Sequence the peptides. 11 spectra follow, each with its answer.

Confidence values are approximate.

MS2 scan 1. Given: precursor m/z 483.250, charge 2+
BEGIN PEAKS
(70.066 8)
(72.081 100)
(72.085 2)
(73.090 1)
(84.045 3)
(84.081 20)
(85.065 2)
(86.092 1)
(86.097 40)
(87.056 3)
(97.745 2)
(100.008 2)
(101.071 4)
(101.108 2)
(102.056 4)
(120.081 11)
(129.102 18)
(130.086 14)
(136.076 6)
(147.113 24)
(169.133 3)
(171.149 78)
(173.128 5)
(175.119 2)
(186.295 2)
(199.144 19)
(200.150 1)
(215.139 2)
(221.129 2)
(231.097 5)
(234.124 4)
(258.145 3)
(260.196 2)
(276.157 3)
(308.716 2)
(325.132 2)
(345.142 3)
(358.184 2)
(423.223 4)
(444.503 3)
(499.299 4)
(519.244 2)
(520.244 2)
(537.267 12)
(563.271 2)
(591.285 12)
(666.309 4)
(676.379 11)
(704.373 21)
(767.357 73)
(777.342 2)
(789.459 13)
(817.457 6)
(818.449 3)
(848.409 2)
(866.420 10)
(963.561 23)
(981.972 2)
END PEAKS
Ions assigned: 147.113 y1 +K; 276.157 y2 +E; 423.223 y3 +F; 537.267 y4 +N; 666.309 y5 +E; 767.357 y6 +T; 866.420 y7 +V; 199.144 b2 +VV; 129.102 y1-H2O; 130.086 y1-NH3; 258.145 y2-H2O; 520.244 y4-NH3; 848.409 y7-H2O; 171.149 a2; 231.097 internal-TE; 345.142 internal-TEN; 72.081 Imm-V; 84.045 Imm-E-H2O; 84.081 Imm-K-NH3; 87.056 Imm-N; 101.108 Imm-K; 102.056 Imm-E; 120.081 Imm-F
Proposed sequence: VVTENFEK - 0.99
Chemical formula: C43H68N10O15; Neutral mass: 964.485 Da

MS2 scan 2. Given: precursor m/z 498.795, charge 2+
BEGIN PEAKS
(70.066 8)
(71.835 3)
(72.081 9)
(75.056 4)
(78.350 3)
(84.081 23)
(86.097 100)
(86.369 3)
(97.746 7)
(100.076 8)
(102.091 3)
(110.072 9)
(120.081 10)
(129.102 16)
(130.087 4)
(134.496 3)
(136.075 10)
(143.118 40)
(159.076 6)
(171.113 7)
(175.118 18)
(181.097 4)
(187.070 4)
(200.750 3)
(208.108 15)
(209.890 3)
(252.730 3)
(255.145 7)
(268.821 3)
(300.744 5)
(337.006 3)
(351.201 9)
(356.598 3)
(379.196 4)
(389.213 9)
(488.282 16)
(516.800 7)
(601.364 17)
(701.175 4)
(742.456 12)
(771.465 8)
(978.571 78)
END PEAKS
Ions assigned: 175.118 y1 +R; 389.213 y3 +VD; 488.282 y4 +V; 601.364 y5 +I; 771.465 y7 +GL; 208.108 b2-H2O; 379.196 b4-NH3; 255.145 a3; 143.118 internal-GL-CO; 171.113 internal-GL; 70.066 Imm-P; 72.081 Imm-V; 86.097 Imm-L/I
Proposed sequence: QPGLIVVDR - 0.99
Chemical formula: C44H77N13O13; Neutral mass: 995.575 Da

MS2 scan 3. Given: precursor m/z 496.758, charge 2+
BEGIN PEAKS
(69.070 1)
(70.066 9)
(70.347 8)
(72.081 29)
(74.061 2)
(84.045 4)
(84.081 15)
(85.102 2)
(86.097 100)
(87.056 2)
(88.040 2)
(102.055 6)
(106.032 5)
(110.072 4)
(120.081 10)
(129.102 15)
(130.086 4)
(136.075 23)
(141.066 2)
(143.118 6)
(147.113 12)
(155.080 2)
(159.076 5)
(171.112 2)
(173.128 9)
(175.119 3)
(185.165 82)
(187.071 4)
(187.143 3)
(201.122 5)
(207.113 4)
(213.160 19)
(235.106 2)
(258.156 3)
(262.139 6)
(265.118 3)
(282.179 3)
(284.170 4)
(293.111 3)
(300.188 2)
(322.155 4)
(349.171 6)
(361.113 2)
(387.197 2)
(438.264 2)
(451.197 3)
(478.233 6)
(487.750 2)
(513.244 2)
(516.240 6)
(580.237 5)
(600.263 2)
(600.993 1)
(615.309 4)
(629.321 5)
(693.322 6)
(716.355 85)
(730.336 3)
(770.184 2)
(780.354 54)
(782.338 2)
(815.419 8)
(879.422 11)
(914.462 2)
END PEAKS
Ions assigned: 175.119 y1 +R; 322.155 y2 +M(ox); 451.197 y3 +E; 580.237 y4 +E; 693.322 y5 +L; 780.354 y6 +S; 879.422 y7 +V; 213.160 b2 +IV; 300.188 b3 +S; 258.156 y2-CH4SO; 387.197 y3-CH4SO; 516.240 y4-CH4SO; 629.321 y5-CH4SO; 716.355 y6-CH4SO; 815.419 y7-CH4SO; 282.179 b3-H2O; 185.165 a2; 487.750 p-H2O++; 173.128 internal-SL-CO; 201.122 internal-SL; 72.081 Imm-V; 84.045 Imm-E-H2O; 86.097 Imm-L/I; 102.055 Imm-E
Proposed sequence: IVSLEEM(ox)R - 0.99
Chemical formula: C41H73N11O15S; Neutral mass: 991.501 Da

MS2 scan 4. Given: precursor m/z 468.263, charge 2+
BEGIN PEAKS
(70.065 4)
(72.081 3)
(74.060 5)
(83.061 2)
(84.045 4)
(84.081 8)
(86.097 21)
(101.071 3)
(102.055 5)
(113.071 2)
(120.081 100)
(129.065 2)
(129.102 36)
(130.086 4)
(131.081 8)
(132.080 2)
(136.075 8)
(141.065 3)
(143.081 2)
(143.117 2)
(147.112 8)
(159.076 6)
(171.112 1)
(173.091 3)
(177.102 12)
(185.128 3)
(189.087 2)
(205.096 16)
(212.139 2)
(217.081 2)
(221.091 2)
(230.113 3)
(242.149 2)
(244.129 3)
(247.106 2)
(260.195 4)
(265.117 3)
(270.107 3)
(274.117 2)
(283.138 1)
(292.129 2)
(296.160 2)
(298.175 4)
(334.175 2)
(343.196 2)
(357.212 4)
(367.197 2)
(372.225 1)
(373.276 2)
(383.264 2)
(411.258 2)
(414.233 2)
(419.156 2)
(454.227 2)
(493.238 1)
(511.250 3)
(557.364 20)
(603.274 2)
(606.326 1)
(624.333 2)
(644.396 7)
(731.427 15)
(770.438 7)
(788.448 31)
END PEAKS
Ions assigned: 147.112 y1 +K; 260.195 y2 +I; 373.276 y3 +L; 557.364 y5 +PS; 644.396 y6 +S; 731.427 y7 +S; 788.448 y8 +G; 205.096 b2 +FG; 292.129 b3 +S; 129.102 y1-H2O; 130.086 y1-NH3; 357.212 y7-H2O++; 770.438 y8-H2O; 274.117 b3-H2O; 177.102 a2; 298.175 internal-PSL; 411.258 internal-PSLI; 70.065 Imm-P; 84.081 Imm-K-NH3; 86.097 Imm-L/I; 120.081 Imm-F
Proposed sequence: FGSSPSLIK - 0.99
Chemical formula: C43H70N10O13; Neutral mass: 934.511 Da

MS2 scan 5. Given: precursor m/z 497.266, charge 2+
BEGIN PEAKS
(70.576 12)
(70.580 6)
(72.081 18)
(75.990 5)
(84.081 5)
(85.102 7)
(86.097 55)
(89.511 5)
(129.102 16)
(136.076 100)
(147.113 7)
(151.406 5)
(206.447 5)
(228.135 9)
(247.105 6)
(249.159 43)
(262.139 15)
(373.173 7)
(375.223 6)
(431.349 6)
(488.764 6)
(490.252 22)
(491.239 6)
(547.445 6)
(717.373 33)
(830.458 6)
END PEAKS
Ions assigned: 147.113 y1 +K; 262.139 y2 +D; 375.223 y3 +L; 490.252 y4 +D; 717.373 y6 +NL; 830.458 y7 +L; 129.102 y1-H2O; 249.159 a2; 228.135 internal-LN; 84.081 Imm-K-NH3; 86.097 Imm-L/I; 136.076 Imm-Y
Proposed sequence: YLNLDLDK - 0.99
Chemical formula: C45H72N10O15; Neutral mass: 992.517 Da

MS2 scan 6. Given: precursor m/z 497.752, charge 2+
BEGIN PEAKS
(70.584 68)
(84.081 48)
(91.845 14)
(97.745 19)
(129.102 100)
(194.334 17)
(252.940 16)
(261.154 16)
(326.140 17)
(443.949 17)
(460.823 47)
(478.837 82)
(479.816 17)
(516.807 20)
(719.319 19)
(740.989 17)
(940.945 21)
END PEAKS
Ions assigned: 261.154 y2 +NK; 719.319 y6; 129.102 y1-H2O; 84.081 Imm-K-NH3
Proposed sequence: KFTNQDNK - 0.90
Chemical formula: C42H67N13O15; Neutral mass: 993.489 Da

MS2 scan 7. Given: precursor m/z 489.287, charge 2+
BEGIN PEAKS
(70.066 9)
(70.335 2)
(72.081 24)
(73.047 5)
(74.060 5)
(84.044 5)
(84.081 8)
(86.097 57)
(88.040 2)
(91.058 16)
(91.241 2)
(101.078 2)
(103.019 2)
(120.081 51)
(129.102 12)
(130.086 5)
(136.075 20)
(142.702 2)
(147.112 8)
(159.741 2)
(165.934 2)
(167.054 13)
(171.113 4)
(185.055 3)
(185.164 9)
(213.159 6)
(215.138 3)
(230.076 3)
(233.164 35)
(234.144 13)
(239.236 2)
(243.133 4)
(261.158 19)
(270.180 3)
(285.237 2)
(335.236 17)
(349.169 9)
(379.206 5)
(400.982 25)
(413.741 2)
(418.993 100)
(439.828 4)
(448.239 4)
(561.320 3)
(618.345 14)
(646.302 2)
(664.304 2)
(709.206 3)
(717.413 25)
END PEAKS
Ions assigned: 147.112 y1 +K; 234.144 y2 +S; 349.169 y3 +D; 448.239 y4 +V; 561.320 y5 +I; 618.345 y6 +G; 717.413 y7 +V; 261.158 b2 +FL; 129.102 y1-H2O; 130.086 y1-NH3; 233.164 a2; 171.113 internal-GI; 185.164 internal-LV-CO; 213.159 internal-LV; 270.180 internal-LVG; 72.081 Imm-V; 84.081 Imm-K-NH3; 86.097 Imm-L/I; 88.040 Imm-D; 120.081 Imm-F
Proposed sequence: FLVGIVDSK - 0.99
Chemical formula: C46H76N10O13; Neutral mass: 976.559 Da

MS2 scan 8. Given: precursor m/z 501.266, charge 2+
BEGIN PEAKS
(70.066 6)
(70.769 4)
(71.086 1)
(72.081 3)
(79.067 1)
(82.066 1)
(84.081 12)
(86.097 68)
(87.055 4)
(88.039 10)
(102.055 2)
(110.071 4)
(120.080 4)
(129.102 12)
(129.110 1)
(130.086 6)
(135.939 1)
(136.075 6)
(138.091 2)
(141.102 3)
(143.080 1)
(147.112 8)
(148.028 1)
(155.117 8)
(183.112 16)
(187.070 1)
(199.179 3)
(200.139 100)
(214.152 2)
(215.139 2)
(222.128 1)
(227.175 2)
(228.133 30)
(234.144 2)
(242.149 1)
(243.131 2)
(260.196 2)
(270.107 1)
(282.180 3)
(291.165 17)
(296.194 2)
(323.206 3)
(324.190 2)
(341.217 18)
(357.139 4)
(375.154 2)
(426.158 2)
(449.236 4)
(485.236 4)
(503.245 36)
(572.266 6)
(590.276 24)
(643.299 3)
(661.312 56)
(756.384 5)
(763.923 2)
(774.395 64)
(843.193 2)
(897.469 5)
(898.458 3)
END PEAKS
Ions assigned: 147.112 y1 +K; 234.144 y2 +S; 291.165 y3 +G; 503.245 y5 +PD; 590.276 y6 +S; 661.312 y7 +A; 774.395 y8 +L; 228.133 b2 +NL; 341.217 b3 +L; 129.102 y1-H2O; 130.086 y1-NH3; 485.236 y5-H2O; 572.266 y6-H2O; 643.299 y7-H2O; 756.384 y8-H2O; 323.206 b3-H2O; 324.190 b3-NH3; 87.055 a1; 200.139 a2; 199.179 internal-LL-CO; 227.175 internal-LL; 270.107 internal-PDG; 357.139 internal-SPDG; 70.066 Imm-P; 84.081 Imm-K-NH3; 86.097 Imm-L/I; 88.039 Imm-D
Proposed sequence: NLLASPDGSK - 0.99
Chemical formula: C42H72N12O16; Neutral mass: 1000.517 Da

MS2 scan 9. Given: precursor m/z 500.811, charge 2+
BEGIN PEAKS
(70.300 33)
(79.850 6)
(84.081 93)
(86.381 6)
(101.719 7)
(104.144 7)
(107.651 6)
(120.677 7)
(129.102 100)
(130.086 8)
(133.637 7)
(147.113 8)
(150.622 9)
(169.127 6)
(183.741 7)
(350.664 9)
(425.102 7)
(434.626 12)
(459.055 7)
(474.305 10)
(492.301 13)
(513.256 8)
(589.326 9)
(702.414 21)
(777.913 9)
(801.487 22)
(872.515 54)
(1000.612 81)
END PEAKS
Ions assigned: 147.113 y1 +K; 474.305 y4 +AQK; 589.326 y5 +D; 702.414 y6 +I; 801.487 y7 +V; 872.515 y8 +A; 129.102 y1-H2O; 130.086 y1-NH3; 492.301 p-NH3++; 1000.612 p; 84.081 Imm-K-NH3
Proposed sequence: KAVIDAQKK - 0.99
Chemical formula: C44H81N13O13; Neutral mass: 999.607 Da

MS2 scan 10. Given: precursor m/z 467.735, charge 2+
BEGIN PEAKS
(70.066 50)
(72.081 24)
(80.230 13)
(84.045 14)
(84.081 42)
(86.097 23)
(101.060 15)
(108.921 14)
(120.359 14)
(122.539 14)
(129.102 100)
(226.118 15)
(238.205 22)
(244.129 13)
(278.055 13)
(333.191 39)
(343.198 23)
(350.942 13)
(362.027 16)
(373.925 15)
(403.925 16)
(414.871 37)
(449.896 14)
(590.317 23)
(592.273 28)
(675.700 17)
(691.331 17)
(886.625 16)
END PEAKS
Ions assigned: 333.191 y2 +WK; 592.273 y5 +GSD; 244.129 b2 +DK; 343.198 b3 +V; 129.102 y1-H2O; 226.118 b2-H2O; 72.081 Imm-V; 84.081 Imm-K-NH3
Proposed sequence: DKVGSDWK - 0.90
Chemical formula: C41H63N11O14; Neutral mass: 933.455 Da

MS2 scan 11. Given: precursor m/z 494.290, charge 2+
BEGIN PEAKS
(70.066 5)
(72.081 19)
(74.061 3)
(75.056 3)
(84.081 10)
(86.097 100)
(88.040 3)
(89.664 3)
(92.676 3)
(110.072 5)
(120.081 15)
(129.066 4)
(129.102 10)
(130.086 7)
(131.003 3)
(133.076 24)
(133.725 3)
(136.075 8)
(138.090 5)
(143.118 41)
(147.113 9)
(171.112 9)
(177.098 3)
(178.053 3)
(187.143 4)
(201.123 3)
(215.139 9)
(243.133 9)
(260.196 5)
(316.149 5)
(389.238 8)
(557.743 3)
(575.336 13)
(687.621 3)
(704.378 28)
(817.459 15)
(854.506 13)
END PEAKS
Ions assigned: 147.113 y1 +K; 260.196 y2 +L; 389.238 y3 +E; 575.336 y5 +SV; 704.378 y6 +E; 817.459 y7 +I; 171.112 b2 +GI; 129.102 y1-H2O; 130.086 y1-NH3; 143.118 a2; 215.139 internal-IE-CO; 243.133 internal-IE; 316.149 internal-ESV; 72.081 Imm-V; 84.081 Imm-K-NH3; 86.097 Imm-L/I
Proposed sequence: GIIESVELK - 0.99
Chemical formula: C44H78N10O15; Neutral mass: 986.565 Da

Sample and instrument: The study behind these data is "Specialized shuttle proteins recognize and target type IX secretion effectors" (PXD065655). The sample was sourced from Flavobacterium johnsoniae. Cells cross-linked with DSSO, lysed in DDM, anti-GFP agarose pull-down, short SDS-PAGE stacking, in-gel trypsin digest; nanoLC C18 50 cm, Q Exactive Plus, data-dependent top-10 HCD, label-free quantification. Cleavage enzyme: trypsin. Run on Q Exactive Plus. The software merged each recognised isotope cluster into one peak at charge 1.